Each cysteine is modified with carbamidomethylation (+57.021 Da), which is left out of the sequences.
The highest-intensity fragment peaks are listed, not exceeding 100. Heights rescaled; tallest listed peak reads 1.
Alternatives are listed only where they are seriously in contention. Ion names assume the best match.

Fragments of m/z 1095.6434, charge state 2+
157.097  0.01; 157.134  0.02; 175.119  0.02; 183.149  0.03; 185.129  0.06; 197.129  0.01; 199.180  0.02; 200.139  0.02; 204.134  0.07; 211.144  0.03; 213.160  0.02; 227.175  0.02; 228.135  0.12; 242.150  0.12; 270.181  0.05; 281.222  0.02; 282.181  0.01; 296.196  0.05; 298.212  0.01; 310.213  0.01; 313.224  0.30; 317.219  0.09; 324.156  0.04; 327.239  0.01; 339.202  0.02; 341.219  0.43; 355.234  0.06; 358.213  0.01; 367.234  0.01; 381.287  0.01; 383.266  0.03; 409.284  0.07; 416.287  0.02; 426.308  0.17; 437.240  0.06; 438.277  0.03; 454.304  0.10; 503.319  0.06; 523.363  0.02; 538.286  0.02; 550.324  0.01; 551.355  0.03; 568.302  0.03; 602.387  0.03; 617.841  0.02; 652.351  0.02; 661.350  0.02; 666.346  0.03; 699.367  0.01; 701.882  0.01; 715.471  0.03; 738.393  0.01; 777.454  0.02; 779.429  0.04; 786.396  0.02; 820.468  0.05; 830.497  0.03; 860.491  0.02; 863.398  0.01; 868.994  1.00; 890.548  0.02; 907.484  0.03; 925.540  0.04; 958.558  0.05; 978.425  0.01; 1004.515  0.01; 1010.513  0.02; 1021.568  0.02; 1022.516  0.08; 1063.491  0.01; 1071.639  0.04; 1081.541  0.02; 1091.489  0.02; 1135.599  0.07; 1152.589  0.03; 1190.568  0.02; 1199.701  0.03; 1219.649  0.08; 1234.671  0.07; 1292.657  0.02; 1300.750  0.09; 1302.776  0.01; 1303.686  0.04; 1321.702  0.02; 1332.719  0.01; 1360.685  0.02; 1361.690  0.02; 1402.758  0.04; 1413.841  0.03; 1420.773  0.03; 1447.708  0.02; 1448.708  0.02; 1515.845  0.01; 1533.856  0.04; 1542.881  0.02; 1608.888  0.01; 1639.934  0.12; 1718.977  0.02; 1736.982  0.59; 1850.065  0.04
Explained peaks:
868.994 → y16 2+
1736.982 → y16
341.219 → b4
313.224 → a4
426.308 → a5
242.150 → b3
1639.934 → y15
228.135 → internal AGV
454.304 → b5
317.219 → y3
1300.750 → y12
204.134 → y2
437.240 → internal LPPE
503.319 → y5
185.129 → b2
820.468 → y15 2+
270.181 → internal GVL
958.558 → y9
925.540 → y17 2+
1071.639 → y10
324.156 → internal PPE
1850.065 → y17
602.387 → y6
715.471 → y7
551.355 → b6
830.497 → y8
1413.841 → y13
183.149 → internal LP-CO
666.346 → internal PPEITQ
1199.701 → y11
211.144 → internal LP
538.286 → internal PPEIT
1718.977 → y16-H2O
523.363 → a6
416.287 → y4
157.134 → a2
1542.881 → y14
777.454 → b8
213.160 → internal VL
367.234 → internal GVLP
310.213 → internal VLP
157.097 → internal GV
Peptide call: LAGVLPPEITQLQDIVSVLGK
Conf.: secure
Modifications: none
Chemical formula: C100H172N24O30
Theoretical neutral mass: 2189.2671 Da
Mass error: +2.3 ppm
Explained intensity: 74%
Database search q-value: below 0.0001
Species: Photorhabdus laumondii
Precursor neutral mass: 2189.272 Da

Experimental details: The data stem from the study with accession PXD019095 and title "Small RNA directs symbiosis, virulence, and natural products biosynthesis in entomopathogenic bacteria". The origin of the sample is Photorhabdus laumondii. Cleaved with trypsin. Measured on Q Exactive.